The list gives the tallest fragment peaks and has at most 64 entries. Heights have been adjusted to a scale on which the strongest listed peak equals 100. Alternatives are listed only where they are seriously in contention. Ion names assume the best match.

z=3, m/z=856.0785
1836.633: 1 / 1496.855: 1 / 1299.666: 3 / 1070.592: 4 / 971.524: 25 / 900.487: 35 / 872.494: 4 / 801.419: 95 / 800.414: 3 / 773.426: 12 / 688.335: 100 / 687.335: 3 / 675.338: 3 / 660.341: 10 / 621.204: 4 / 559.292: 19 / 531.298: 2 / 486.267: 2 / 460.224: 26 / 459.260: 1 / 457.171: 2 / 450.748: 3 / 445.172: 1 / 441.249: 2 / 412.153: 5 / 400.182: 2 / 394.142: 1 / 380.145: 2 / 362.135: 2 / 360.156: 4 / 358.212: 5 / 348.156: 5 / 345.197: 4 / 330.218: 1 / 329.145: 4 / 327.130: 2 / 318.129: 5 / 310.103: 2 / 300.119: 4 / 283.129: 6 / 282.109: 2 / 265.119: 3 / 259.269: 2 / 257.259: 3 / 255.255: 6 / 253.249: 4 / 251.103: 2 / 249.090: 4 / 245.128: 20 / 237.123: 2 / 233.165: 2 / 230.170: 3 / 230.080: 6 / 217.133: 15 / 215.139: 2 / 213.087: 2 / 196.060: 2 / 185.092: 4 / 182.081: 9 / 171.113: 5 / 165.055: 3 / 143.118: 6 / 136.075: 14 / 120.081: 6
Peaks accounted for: F immonium = 120.081, Y immonium = 136.075, int. VA-CO = 143.118, int. VA = 171.113, y1 = 182.081, int. DP-CO = 185.092, int. DP = 213.087, int. IT = 215.139, int. PF-CO = 217.133, tag ion = 230.170, int. PF = 245.128, int. M(ox)T = 249.090, y2-H2O = 265.119, y2 = 283.129, int. TTD-H2O = 300.119, int. TTD = 318.129, int. NDP = 327.130, int. VND = 329.145, b1 = 345.197, int. PFI = 358.212, int. DPF = 360.156, int. TDY-H2O = 362.135, int. TDY = 380.145, int. AVND = 400.182, y3-H2O = 412.153, int. PFIT = 459.260, b2 = 460.224, a3 = 531.298, b3 = 559.292, a4 = 660.341, int. PFITTD = 675.338, b4 = 688.335, a5 = 773.426, b5 = 801.419, a6 = 872.494, b6 = 900.487, b7 = 971.524, b8 = 1070.592, b10 = 1299.666
Plausible peptides:
1) (tmt)-DDVELVAVNDPFITTDYM(ox)TY (fairly confident)
Mods: a TMT 6/10/11-plex tag on the N-terminus and oxidation on M18
Error: +3.9 ppm
Share of listed intensity explained: 88%
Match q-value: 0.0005
Termini: one end was not made by the enzyme

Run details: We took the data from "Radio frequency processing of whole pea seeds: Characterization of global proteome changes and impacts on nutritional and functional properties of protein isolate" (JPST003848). Species of origin: Lathyrus oleraceus subsp. oleraceus. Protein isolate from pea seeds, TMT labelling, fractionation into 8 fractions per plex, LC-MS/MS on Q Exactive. Conditions of this sample: material: seed protein isolate. Proteolysis: trypsin. Instrument used: Q Exactive.